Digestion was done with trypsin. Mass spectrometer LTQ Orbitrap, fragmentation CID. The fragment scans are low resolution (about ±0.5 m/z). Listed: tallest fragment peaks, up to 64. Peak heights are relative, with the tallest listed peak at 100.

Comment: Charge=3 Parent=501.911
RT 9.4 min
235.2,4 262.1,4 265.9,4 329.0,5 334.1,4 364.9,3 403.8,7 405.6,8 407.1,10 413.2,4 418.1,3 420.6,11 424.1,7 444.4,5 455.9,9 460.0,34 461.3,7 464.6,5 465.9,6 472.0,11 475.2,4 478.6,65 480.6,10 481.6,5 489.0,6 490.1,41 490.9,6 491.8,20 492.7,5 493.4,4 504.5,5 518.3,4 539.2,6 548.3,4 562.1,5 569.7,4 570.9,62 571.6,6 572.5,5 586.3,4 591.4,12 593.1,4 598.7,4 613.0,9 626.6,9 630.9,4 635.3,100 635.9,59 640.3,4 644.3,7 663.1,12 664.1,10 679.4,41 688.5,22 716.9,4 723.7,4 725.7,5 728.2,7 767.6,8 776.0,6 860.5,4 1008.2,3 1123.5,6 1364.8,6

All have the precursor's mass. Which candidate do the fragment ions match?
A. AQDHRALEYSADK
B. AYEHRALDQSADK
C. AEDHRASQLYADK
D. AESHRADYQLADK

Option B. Ion matches (b and y): 7 for A, 16 for B, 8 for C and 6 for D.

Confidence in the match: high
Marked peaks: 262.1 = y(2); 548.3 = y(5); 663.1 = y(6); 570.9 = y(10)++; 635.3 = y(11)++; 716.9 = y(12)++; 235.2 = b(2); 728.2 = b(6); 478.6 = b(8)++; 586.3 = b(10)++; 679.4 = b(12)++; 640.3 = b(5)-NH3; 613.0 = b(11)-H2O++; 626.6 = y(11)-H2O++ or y(11)-NH3++